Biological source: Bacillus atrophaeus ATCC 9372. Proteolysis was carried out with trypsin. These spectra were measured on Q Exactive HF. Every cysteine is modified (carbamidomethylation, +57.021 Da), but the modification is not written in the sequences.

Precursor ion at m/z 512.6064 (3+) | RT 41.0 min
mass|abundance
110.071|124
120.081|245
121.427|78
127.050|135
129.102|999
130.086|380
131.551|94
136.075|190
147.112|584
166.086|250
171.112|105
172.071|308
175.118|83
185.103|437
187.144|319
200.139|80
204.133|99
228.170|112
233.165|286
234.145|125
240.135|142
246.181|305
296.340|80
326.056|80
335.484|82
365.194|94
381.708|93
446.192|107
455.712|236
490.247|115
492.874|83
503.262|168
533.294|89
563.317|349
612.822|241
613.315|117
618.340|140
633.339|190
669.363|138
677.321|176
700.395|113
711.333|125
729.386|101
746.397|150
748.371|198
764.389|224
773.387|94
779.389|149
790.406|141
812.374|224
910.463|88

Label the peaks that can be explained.
147.112 -> y1, 246.181 -> y2, 490.247 -> y4, 618.340 -> y5, 746.397 -> y6, 633.339 -> y10²⁺, 172.071 -> b2, 677.321 -> b6, 790.406 -> b7, 129.102 -> y1-H2O, 130.086 -> y1-NH3, 228.170 -> y2-H2O, 729.386 -> y6-NH3, 365.194 -> y6-NH3²⁺, 503.262 -> y8-NH3²⁺, 773.387 -> b7-NH3, 136.075 -> immonium Y

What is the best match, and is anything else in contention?
GNVKDYLQKDEVK - 99%